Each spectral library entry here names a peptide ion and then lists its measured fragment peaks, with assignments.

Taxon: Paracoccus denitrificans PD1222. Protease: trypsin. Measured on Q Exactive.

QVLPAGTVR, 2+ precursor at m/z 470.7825
peak(66.49, 0.14)
peak(70.06, 0.01)
peak(70.07, 0.32) [immonium P]
peak(72.08, 0.64) [immonium V]
peak(74.06, 0.05) [immonium T]
peak(83.06, 0.03)
peak(84.05, 0.15) [immonium Q-17]
peak(84.08, 0.05)
peak(86.10, 1.00) [immonium L/I]
peak(87.06, 0.02)
peak(101.07, 0.12) [a1]
peak(102.06, 0.02)
peak(104.05, 0.02)
peak(110.07, 0.05)
peak(112.09, 0.04) [immonium R-17]
peak(113.07, 0.01)
peak(115.09, 0.04)
peak(116.07, 0.01)
peak(120.08, 0.06)
peak(128.08, 0.01)
peak(129.07, 0.09) [int AG]
peak(129.10, 0.06)
peak(130.09, 0.01)
peak(136.08, 0.21)
peak(138.05, 0.01)
peak(141.10, 0.05) [int PA-28]
peak(143.12, 0.04)
peak(146.09, 0.01)
peak(147.11, 0.03)
peak(155.12, 0.04)
peak(157.13, 0.19)
peak(158.09, 0.04) [y1-17]
peak(169.10, 0.05) [int PA]
peak(169.13, 0.03)
peak(171.11, 0.02)
peak(173.13, 0.05) [int TV-28]
peak(174.05, 0.01)
peak(175.12, 0.27) [y1]
peak(182.13, 0.31)
peak(183.11, 0.16) [int TV-18]
peak(183.13, 0.02)
peak(183.15, 0.03) [int LP-28]
peak(185.13, 0.08)
peak(185.16, 0.04) [int VL-28]
peak(200.14, 0.42) [a2]
peak(201.12, 0.01) [int TV]
peak(207.11, 0.11)
peak(210.12, 0.31) [b2-18]
peak(211.11, 0.05) [b2-17]
peak(211.14, 0.03) [int LP]
peak(213.16, 0.01) [int VL]
peak(217.12, 0.01)
peak(228.13, 0.31) [b2]
peak(233.13, 0.01)
peak(235.11, 0.12)
peak(239.11, 0.02)
peak(240.10, 0.04)
peak(242.15, 0.01)
peak(245.11, 0.03)
peak(286.15, 0.02)
peak(290.15, 0.02)
peak(300.68, 0.47) [y6^2]
peak(304.16, 0.02)
peak(304.64, 0.01)
peak(313.64, 0.01)
peak(323.21, 0.16) [b3-18]
peak(341.22, 0.06) [b3]
peak(357.22, 0.01) [y7^2]
peak(357.25, 0.01)
peak(360.20, 0.01)
peak(363.18, 0.01)
peak(391.19, 0.12)
peak(432.26, 0.09) [y4]
peak(443.74, 0.04)
peak(461.78, 0.17) [parent-18^2]
peak(464.22, 0.07)
peak(464.56, 0.05)
peak(475.23, 0.03)
peak(503.29, 0.13) [y5]
peak(504.28, 0.09)
peak(512.76, 0.01)
peak(568.26, 0.01)
peak(575.31, 0.03)
peak(576.78, 0.01)
peak(582.33, 0.02) [y6-18]
peak(583.32, 0.02) [y6-17]
peak(600.35, 0.95) [y6]
peak(600.80, 0.01)
peak(606.26, 0.08)
peak(632.34, 0.16)
peak(662.25, 0.01)
peak(678.28, 0.03)
peak(680.25, 0.02)
peak(705.33, 0.05)
peak(713.43, 0.36) [y7]
peak(724.32, 0.04)
peak(755.35, 0.02)
peak(756.32, 0.03)
peak(776.37, 0.02)
peak(812.49, 0.02) [y8]
Match confidence: 0.99

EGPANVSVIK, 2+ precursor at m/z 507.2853
peak(71.07, 0.04)
peak(72.08, 0.49) [immonium V]
peak(74.06, 0.07)
peak(84.05, 0.22) [immonium E-18]
peak(84.08, 0.33) [immonium K-17]
peak(86.09, 0.03)
peak(86.10, 0.95) [immonium L/I]
peak(87.06, 0.03) [immonium N]
peak(97.15, 0.03)
peak(101.07, 0.03)
peak(102.06, 0.28) [a1]
peak(104.05, 0.11)
peak(110.07, 0.13)
peak(112.09, 0.02)
peak(113.07, 0.05)
peak(115.09, 0.07)
peak(116.07, 0.03)
peak(120.08, 0.09)
peak(127.09, 0.08) [int GP-28]
peak(129.10, 0.48) [y1-18]
peak(130.09, 0.43) [y1-17]
peak(136.08, 0.06)
peak(141.07, 0.14)
peak(141.10, 0.19) [int PA-28]
peak(143.08, 0.03)
peak(147.11, 0.90) [y1]
peak(155.08, 0.09) [int GP]
peak(157.10, 0.06)
peak(158.09, 0.03)
peak(159.08, 0.12) [a2]
peak(169.06, 0.21) [b2-18]
peak(169.10, 0.20) [int PA]
peak(171.11, 0.02)
peak(173.13, 0.25)
peak(175.12, 0.16)
peak(180.10, 0.02)
peak(183.08, 0.03)
peak(186.12, 0.07) [int NV-28]
peak(187.07, 0.12) [b2]
peak(187.11, 0.07) [int VS]
peak(187.14, 0.03)
peak(201.12, 0.22)
peak(202.08, 0.02)
peak(214.12, 0.07) [int NV]
peak(226.12, 0.07) [int GPA]
peak(233.17, 0.03)
peak(238.12, 0.14)
peak(242.19, 0.07) [y2-18]
peak(246.16, 0.06)
peak(260.20, 0.50) [y2]
peak(266.11, 1.00) [b3-18]
peak(268.17, 0.09) [int VSV-18]
peak(270.18, 0.03)
peak(280.17, 0.02)
peak(283.14, 0.34) [int PAN]
peak(284.12, 0.03) [b3]
peak(286.14, 0.02)
peak(286.18, 0.07) [int VSV]
peak(300.19, 0.05) [int SVI]
peak(309.16, 0.28)
peak(337.15, 0.20) [b4-18]
peak(347.20, 0.02)
peak(359.26, 0.10) [y3]
peak(371.26, 0.03)
peak(372.19, 0.02) [int ANVS]
peak(373.21, 0.07)
peak(382.21, 0.21) [int PANV]
peak(400.22, 0.06) [int NVSV]
peak(405.74, 0.10) [y8-17^2]
peak(406.17, 0.13)
peak(414.25, 0.58) [y8^2]
peak(418.24, 0.10)
peak(434.17, 0.02)
peak(442.76, 0.06) [y9^2]
peak(446.30, 0.44) [y4]
peak(451.19, 0.18) [b5-18]
peak(489.28, 0.13)
peak(514.30, 0.09)
peak(543.29, 0.03)
peak(545.37, 0.44) [y5]
peak(550.26, 0.17) [b6-18]
peak(555.35, 0.03)
peak(598.32, 0.10)
peak(602.26, 0.05)
peak(619.28, 0.02)
peak(620.32, 0.03)
peak(642.38, 0.09) [y6-17]
peak(643.36, 0.03)
peak(659.41, 0.53) [y6]
peak(670.38, 0.08)
peak(713.42, 0.03) [y7-17]
peak(714.38, 0.07)
peak(730.45, 0.42) [y7]
peak(741.42, 0.15)
peak(749.36, 0.03)
peak(771.41, 0.02)
peak(813.44, 0.07)
peak(827.50, 0.11) [y8]
peak(884.52, 0.02) [y9]
peak(900.44, 0.07)
Match confidence: 0.99

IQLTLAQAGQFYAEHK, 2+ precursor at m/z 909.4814
peak(129.10, 0.04) [y1-18]
peak(131.12, 0.16)
peak(143.12, 0.07)
peak(171.11, 0.08)
peak(175.12, 0.04)
peak(186.12, 0.06)
peak(187.15, 0.04) [int LT-28]
peak(214.16, 0.07) [a2]
peak(215.14, 0.18) [int LT]
peak(225.12, 0.08) [b2-17]
peak(242.15, 1.00) [b2]
peak(266.16, 0.08) [y2-18]
peak(284.17, 0.16) [y2]
peak(285.16, 0.22)
peak(286.14, 0.06)
peak(286.17, 0.05) [int TLA]
peak(310.21, 0.16)
peak(325.19, 0.08)
peak(355.23, 0.27) [b3]
peak(384.22, 0.05) [int LAQA]
peak(411.26, 0.04)
peak(413.22, 0.05) [y3]
peak(421.25, 0.04)
peak(438.27, 0.26) [b4-18]
peak(456.28, 0.22) [b4]
peak(484.25, 0.14) [y4]
peak(510.30, 0.05)
peak(521.08, 0.08)
peak(527.32, 0.07)
peak(647.32, 0.17) [y5]
peak(794.38, 0.08) [y6]
peak(817.46, 0.05)
peak(818.45, 0.05)
peak(820.42, 0.08)
peak(836.48, 0.05)
peak(979.47, 0.39) [y8]
peak(1006.48, 0.27)
peak(1050.50, 0.47) [y9]
peak(1119.56, 0.19)
peak(1161.53, 0.24) [y10-17]
peak(1178.57, 0.26) [y10]
peak(1248.62, 0.07)
peak(1249.60, 0.63) [y11]
peak(1319.64, 0.07)
peak(1362.68, 0.21) [y12]
peak(1434.67, 0.21)
peak(1463.72, 0.29) [y13]
peak(1576.81, 0.22) [y14]
Match confidence: 0.99

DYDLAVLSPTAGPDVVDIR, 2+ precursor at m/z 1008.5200
peak(142.64, 0.01)
peak(147.11, 0.01)
peak(159.09, 0.02)
peak(159.87, 0.02)
peak(169.10, 0.01)
peak(171.11, 0.02) [int AV]
peak(175.12, 0.09) [y1]
peak(185.13, 0.06) [int LA]
peak(201.12, 0.03) [int LS]
peak(223.11, 0.06)
peak(227.33, 0.02)
peak(229.12, 0.07) [int DL]
peak(251.10, 0.11) [a2]
peak(252.11, 0.02)
peak(279.10, 0.15) [b2]
peak(284.13, 0.03)
peak(284.20, 0.09) [int LAV]
peak(288.20, 0.70) [y2]
peak(300.15, 0.13) [int DLA]
peak(328.19, 0.02) [int VDI]
peak(343.21, 0.03)
peak(349.17, 0.02)
peak(364.19, 0.02)
peak(392.18, 0.06) [int YDL]
peak(393.18, 0.02)
peak(394.08, 0.02)
peak(394.12, 0.45) [b3]
peak(399.22, 0.10) [int DLAV]
peak(403.23, 0.05) [y3]
peak(415.18, 0.06)
peak(418.20, 0.03)
peak(420.14, 0.02)
peak(445.21, 0.02)
peak(463.22, 0.08) [int YDLA]
peak(464.20, 0.02)
peak(465.16, 0.03)
peak(472.25, 0.02)
peak(479.21, 0.02) [a4]
peak(481.16, 0.02)
peak(493.19, 0.02)
peak(502.30, 0.03) [y4]
peak(507.21, 0.20) [b4]
peak(514.25, 0.03)
peak(517.26, 0.02)
peak(532.24, 0.03)
peak(533.23, 0.02)
peak(535.23, 0.06)
peak(550.25, 0.07) [a5]
peak(560.24, 0.05) [b5-18]
peak(562.29, 0.03)
peak(564.23, 0.05)
peak(570.31, 0.02) [y11^2]
peak(578.25, 0.45) [b5]
peak(594.24, 0.02)
peak(601.37, 0.15) [y5]
peak(627.32, 0.02)
peak(632.29, 0.07)
peak(646.31, 0.02)
peak(648.30, 0.02)
peak(649.32, 0.06) [a6]
peak(659.30, 0.02) [b6-18]
peak(665.27, 0.03)
peak(677.32, 0.27) [b6]
peak(691.33, 0.02)
peak(702.28, 0.02)
peak(705.34, 0.06)
peak(764.34, 0.05)
peak(776.38, 0.08)
peak(778.37, 0.02)
peak(790.40, 0.06) [b7]
peak(813.46, 0.05) [y7]
peak(847.42, 0.06)
peak(870.47, 0.17) [y8]
peak(877.43, 0.06) [b8]
peak(941.51, 0.03) [y9]
peak(994.48, 0.06)
peak(1042.55, 0.06) [y10]
peak(1066.52, 0.03)
peak(1121.61, 0.05) [y11-18]
peak(1122.59, 0.03) [y11-17]
peak(1139.61, 1.00) [y11]
peak(1179.57, 0.07)
peak(1180.56, 0.14)
peak(1208.63, 0.02) [y12-18]
peak(1226.64, 0.69) [y12]
peak(1278.64, 0.05)
peak(1279.65, 0.09)
peak(1280.64, 0.03)
peak(1339.73, 0.53) [y13]
peak(1438.79, 0.19) [y14]
peak(1509.84, 0.06) [y15]
Match confidence: 0.99